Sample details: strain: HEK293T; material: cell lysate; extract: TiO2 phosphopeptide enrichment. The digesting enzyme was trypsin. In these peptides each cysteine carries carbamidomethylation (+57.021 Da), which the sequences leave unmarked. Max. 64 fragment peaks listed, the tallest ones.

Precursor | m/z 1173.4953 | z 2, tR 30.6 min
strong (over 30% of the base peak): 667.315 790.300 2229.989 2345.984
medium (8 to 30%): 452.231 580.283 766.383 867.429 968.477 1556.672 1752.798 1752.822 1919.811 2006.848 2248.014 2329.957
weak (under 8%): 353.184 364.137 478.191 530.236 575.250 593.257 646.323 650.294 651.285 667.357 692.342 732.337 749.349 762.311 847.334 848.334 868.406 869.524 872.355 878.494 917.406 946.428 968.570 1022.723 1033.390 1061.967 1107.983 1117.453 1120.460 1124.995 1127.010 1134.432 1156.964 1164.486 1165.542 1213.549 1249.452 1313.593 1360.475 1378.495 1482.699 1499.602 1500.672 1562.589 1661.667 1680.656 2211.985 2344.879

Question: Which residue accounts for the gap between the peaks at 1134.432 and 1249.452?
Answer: Measured gap 115.020 versus residue mass 115.027: a match to aspartate (D).

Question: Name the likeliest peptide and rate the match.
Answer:
1. (-17.03)-QIDSS(+79.97)PVGGETDETTVSQNYR | good
2. (-17.03)-QIDS(+79.97)SPVGGETDETTVSQNYR | speculative
Same sequence; the site is what is uncertain.

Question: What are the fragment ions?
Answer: 580.283 is y4 | 593.257 is b6-H3PO4 | 650.294 is y5-NH3 | 667.315 is y5 | 749.349 is b8-H3PO4 | 766.383 is y6 | 790.300 is b7 | 867.429 is y7 | 968.477 is y8 | 1033.390 is b10 | 1134.432 is b11 | 1164.486 is p-H2O++ | 1249.452 is b12 | 1313.593 is y11 | 1378.495 is b13 | 1556.672 is y14 | 1562.589 is b15-H2O | 1661.667 is b16-H2O | 1752.798 is y16 | 1919.811 is y17 | 2006.848 is y18 | 2345.984 is p

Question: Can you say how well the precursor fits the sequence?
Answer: Error in ppm: +2.7 (calculated m/z 1173.4921).

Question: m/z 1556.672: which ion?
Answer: That's y14 at m/z 1556.672, in other words the last 14 residues (GGETDETTVSQNYR), charge 1+.